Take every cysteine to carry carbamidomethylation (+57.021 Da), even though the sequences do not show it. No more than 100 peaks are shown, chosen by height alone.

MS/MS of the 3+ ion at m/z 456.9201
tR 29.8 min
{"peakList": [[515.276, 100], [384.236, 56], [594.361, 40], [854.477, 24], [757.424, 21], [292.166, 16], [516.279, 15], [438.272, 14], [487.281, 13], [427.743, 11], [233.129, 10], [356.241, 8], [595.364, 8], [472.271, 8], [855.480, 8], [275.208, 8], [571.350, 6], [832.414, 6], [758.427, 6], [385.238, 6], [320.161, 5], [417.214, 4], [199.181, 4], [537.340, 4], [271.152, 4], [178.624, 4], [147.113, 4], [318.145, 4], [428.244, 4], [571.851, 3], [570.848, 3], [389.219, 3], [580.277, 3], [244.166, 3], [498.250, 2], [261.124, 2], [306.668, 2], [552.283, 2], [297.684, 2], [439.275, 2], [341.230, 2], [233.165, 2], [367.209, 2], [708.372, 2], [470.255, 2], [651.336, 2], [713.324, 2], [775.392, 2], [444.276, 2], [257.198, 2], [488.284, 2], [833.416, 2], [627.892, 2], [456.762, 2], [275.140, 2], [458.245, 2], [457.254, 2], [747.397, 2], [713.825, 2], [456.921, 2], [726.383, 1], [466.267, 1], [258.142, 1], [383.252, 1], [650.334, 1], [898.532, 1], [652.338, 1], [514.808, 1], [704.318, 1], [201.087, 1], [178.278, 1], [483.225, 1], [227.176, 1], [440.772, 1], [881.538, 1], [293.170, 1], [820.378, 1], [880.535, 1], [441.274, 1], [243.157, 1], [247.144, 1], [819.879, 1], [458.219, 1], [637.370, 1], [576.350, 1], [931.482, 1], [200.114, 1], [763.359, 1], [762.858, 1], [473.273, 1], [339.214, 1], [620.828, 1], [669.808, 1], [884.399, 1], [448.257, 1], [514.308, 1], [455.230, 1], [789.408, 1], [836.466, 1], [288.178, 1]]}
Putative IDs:
* (carb)-RAIMPYGVYKK - very likely, 85%
Modifications: carbamylation on the N-terminus | Molecular formula: C63H101N17O15S | Intensity explained: 82% | Backbone bonds with an ion: 10 of 10 | From protein: Arginyl-tRNA--protein transferase 1 (ATE1, O95260) | Measured neutral mass: 1367.738 Da | Residues whose order the peaks leave open: none
Fragment annotation: 147.11 = y1; 200.11 = b1; 233.13 = internal PY-CO; 243.16 = a2; 257.20 = y2-H2O; 258.14 = b4++; 261.12 = internal PY; 271.15 = b2; 275.21 = y2; 292.17 = internal YK; 293.17 = internal YK M+1; 297.68 = y5++; 306.67 = b5++; 318.15 = internal PYG; 320.16 = internal YGV; 356.24 = a3; 367.21 = b3-NH3; 384.24 = b3; 385.24 = b3 M+1; 417.21 = internal PYGV; 427.74 = y7++; 428.24 = y7++ M+1; 438.27 = y3; 439.28 = y3 M+1; 448.26 = internal GVYK; 456.92 = prec+++; 457.25 = prec+++ M+1; 483.23 = internal YGVY; 487.28 = a4; 488.28 = a4 M+1; 498.25 = b4-NH3; 515.28 = b4; 516.28 = b4 M+1; 537.34 = y4; 580.28 = internal PYGVY; 594.36 = y5; 595.36 = y5 M+1; 708.37 = internal PYGVYK; 747.40 = a6; 757.42 = y6; 758.43 = y6 M+1; 775.39 = b6; 832.41 = b7; 833.42 = b7 M+1; 854.48 = y7; 855.48 = y7 M+1; 931.48 = b8

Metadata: Organisms in this study: Homo sapiens and Mus musculus. Conditions of this sample: genotype: JMJD5 catalytically dead mutant. The proteins were cleaved with trypsin. Instrument = Orbitrap Fusion Lumos; fragmentation = HCD.